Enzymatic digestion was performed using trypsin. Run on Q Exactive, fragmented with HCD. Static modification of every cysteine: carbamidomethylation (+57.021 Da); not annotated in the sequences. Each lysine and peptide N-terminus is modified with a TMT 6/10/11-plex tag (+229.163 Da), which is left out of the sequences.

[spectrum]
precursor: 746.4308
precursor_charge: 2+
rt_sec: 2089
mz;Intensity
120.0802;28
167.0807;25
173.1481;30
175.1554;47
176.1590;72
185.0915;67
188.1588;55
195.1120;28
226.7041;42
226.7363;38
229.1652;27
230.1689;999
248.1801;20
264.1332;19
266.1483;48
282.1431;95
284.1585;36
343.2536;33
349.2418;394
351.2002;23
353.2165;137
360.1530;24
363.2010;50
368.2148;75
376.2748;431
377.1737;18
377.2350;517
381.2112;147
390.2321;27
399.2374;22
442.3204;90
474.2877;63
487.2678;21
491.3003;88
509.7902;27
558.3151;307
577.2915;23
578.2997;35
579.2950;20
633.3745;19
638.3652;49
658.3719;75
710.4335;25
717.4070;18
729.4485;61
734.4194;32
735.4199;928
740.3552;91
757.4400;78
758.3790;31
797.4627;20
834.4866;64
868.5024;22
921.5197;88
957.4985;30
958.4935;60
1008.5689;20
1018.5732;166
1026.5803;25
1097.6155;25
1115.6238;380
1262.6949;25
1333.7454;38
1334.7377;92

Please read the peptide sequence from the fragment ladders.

The neutral mass is 1490.847 Da for the 2+ precursor at m/z 746.4308.

y ions in order from the C-terminus, measured from water plus a proton (19.018):
y1 376.2748: +357.2570 = K(+229.16)
y2 491.3003: +115.0255 = D
y3 638.3652: +147.0649 = F
y4 735.4199: +97.0547 = P
y5 834.4866: +99.0667 = V
y6 921.5197: +87.0331 = S
y7 1018.5732: +97.0535 = P
y8 1115.6238: +97.0506 = P
Intact peptide (MH+) less the final y ion: 376.23 = F with the terminal +229.16

b ions: N-terminus first, starting mass one proton (1.007):
b1 377.2350: +376.2277 = F with the terminal +229.16
b2 474.2877: +97.0527 = P
b4 658.3719: +184.0842 = tentatively P + S, order unknown
b5 757.4400: +99.0681 = V

The assignment is FPPSVPFDK, and calculation gives its mass as 1490.854 Da.

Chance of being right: 99%
Annotated peaks: imm(F) 120.0802 | internal PS-H2O 167.0807 | internal PS 185.0915 | internal PP 195.1120 | intact tag 230.1689 | internal PPS-H2O 264.1332 | internal PSV-H2O 266.1483 | internal PPS 282.1431 | internal PSV 284.1585 | a(1) 349.2418 | internal PFD 360.1530 | y(4)++ 368.2148 | y(1) 376.2748 | b(1) 377.2350 | internal PPSV 381.2112 | b(2) 474.2877 | y(2) 491.3003 | y(7)++ 509.7902 | y(8)++ 558.3151 | y(3) 638.3652 | b(4) 658.3719 | y(4)-H2O 717.4070 | a(5) 729.4485 | y(4) 735.4199 | b(5) 757.4400 | y(5) 834.4866 | y(6) 921.5197 | y(7) 1018.5732 | y(8)-H2O 1097.6155 | y(8) 1115.6238